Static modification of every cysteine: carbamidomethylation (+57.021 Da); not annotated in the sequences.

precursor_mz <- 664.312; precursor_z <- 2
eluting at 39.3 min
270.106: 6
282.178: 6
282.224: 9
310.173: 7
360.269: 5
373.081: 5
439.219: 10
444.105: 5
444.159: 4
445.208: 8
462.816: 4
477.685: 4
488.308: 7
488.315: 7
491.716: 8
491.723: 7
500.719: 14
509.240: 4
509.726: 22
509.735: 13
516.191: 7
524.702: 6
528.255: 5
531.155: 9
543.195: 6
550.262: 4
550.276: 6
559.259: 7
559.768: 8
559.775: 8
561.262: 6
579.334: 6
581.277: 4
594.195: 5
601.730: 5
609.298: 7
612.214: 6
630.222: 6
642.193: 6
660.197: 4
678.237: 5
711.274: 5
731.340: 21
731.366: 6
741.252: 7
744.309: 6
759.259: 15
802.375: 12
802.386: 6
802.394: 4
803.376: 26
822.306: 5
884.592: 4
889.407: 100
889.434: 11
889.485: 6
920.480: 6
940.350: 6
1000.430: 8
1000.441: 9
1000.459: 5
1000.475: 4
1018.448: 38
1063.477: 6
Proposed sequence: [Gln->pyro-Glu]-QVVESAY[Phospho]EVIK
Probability correct: 99%
Also possible: none
Modifications: cyclisation to pyroglutamate on the N-terminus and phosphorylation on Y7 | Chemical formula: C57H91N12O22P | Calculated mass: 1326.6108 Da | Bond coverage: 6 of 10 | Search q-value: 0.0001 | From protein: L-lactate dehydrogenase A chain (LDHA, P00338) | Residues the ladder does not order: Q1-V2, E8-K11
Fragment ions:
m/z 488.308: y4
m/z 731.340: y5
m/z 802.375: y6
m/z 889.407: y7
m/z 445.208: y7 2+
m/z 1018.448: y8
m/z 509.726: y8 2+
m/z 559.259: y9 2+
m/z 310.173: b3
m/z 439.219: b4
m/z 1000.441: y8-H2O
m/z 500.719: y8-H2O 2+
m/z 550.262: y9-H2O 2+
m/z 822.306: b7-H2O
m/z 282.178: a3
m/z 373.081: int Y[Phospho]E

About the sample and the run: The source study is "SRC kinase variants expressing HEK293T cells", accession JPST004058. The sample material stems from Homo sapiens. Conditions of this sample: strain: HEK293T; material: cell lysate; extract: TiO2 phosphopeptide enrichment. Proteolysis: trypsin.